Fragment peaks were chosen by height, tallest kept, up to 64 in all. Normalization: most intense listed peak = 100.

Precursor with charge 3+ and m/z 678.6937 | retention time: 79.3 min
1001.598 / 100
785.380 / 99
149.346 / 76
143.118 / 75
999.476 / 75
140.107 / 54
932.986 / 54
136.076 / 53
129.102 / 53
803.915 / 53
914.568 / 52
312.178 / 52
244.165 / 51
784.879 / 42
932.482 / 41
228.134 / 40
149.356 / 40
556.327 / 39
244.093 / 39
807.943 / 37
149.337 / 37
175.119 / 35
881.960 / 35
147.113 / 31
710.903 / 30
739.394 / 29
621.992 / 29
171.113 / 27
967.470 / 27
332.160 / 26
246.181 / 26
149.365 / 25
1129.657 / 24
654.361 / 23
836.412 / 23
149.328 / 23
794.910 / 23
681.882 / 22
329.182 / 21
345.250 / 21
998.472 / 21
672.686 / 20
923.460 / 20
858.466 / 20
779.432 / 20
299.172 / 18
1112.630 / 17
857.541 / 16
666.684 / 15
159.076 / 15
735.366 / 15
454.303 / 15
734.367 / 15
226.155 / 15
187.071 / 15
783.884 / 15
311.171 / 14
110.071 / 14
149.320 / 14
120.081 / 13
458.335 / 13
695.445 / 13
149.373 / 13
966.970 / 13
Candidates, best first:
1) GITGVEDKESWHGK(+56.03)PLPK (85%)
Formula: C92H144N24O28
Theoretical neutral mass: 2033.0582 Da
Mass error: +0.5 ppm
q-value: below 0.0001
Organism: Homo sapiens
Observed mass: 2033.059 Da
Stretches of unproven order: G1-I2, K8-H12, G13-K14, P15-L16
Labelled peaks: y1 147.113, y2 244.165, y4 454.303, y6 695.445, y11(2+) 681.882, y12(2+) 739.394, y13(2+) 803.915, y15(2+) 881.960, y16(2+) 932.482, y16(3+) 621.992, b2 171.113, b4 329.182, y1-H2O 129.102, y2-H2O 226.155, y13-H2O(2+) 794.910, b4-H2O 311.171, b10-H2O 998.472, a2 143.118, parent-H2O(3+) 672.686, imm(H) 110.071, y16(2+) 13C 932.986

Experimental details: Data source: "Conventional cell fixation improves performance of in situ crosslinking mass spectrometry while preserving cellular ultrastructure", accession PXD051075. Species listed for the study: Escherichia coli and Homo sapiens. The sample: strain: A549; material: cells; treatment: no fixation; dose: 1 mM labeling reagent; time: 30 min labeling; medium: Ham's F-12K with 10% FBS. Digestion enzyme: trypsin. Fragmentation: HCD; instrument: Orbitrap Eclipse.